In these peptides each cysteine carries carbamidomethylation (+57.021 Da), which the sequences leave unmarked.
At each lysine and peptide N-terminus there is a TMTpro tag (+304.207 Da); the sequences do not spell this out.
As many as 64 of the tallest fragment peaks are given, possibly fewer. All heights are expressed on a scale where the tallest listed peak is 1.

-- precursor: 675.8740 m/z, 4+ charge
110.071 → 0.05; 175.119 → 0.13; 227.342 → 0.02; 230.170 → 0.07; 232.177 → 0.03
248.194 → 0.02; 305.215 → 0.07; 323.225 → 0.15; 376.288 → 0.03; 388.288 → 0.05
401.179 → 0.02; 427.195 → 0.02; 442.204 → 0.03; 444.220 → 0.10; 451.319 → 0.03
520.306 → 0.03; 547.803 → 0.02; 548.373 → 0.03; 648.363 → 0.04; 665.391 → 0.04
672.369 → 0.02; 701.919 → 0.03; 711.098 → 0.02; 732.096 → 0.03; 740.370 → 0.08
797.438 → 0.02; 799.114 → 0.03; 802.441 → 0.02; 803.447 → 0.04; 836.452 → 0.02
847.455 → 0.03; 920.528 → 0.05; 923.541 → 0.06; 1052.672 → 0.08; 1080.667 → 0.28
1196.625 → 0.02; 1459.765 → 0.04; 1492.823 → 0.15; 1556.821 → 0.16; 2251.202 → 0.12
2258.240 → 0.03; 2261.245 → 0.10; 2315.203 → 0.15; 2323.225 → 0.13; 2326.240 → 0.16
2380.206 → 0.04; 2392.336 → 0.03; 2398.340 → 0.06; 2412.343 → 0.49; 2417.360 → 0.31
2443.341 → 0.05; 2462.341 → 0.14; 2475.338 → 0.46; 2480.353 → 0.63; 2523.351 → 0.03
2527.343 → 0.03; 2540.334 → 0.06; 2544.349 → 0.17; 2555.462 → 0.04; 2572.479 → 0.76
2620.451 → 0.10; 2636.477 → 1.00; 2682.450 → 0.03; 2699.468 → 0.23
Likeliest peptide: SQQKPPQGM(ox)AM(ox)KPGDR
Probability: 90%
Mods: oxidation on M9 and oxidation on M11; Molecular formula: C96[13C]21H197N27[15N]6O34S2; Error: +0.0 ppm; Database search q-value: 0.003; Source protein: Phosphoacetylglucosamine mutase (Pgm3, A6I1U8); Organism: Rattus norvegicus; Measured neutral mass: 2699.467 Da
Peaks accounted for: y1 = 175.119 | y4 = 444.220 | y7^2+ = 547.803 | b2 = 520.306 | b3 = 648.363 | b4 = 1080.667 | b7^2+ = 701.919 | y4-NH3 = 427.195 | y11-CH4SO = 1459.765 | y12-CH4SO = 1556.821 | a4 = 1052.672 | whole tag = 305.215

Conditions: Sample from Rattus norvegicus. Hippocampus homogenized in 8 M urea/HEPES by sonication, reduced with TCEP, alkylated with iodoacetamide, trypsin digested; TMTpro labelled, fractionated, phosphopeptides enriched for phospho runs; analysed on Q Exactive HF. The sample was digested using trypsin. Measured on Q Exactive HF.